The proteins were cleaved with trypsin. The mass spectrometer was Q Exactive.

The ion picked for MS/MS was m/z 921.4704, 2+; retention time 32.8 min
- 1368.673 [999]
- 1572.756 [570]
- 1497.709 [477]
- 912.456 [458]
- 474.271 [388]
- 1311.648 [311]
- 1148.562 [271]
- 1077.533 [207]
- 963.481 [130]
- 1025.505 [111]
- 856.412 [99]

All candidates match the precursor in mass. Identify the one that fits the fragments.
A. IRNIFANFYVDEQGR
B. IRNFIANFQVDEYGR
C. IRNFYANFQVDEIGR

It's C: IRNFYANFQVDEIGR. Matched b and y ions: 1 for A, 2 for B and 8 for C.

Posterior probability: 0.99
What each peak is: y4 = 474.271; y8 = 963.481; y9 = 1077.533; y10 = 1148.562; y11 = 1311.648; y13 = 1572.756; b11 = 1368.673; b12 = 1497.709; y14-NH3(2+) = 856.412; parent-H2O(2+) = 912.456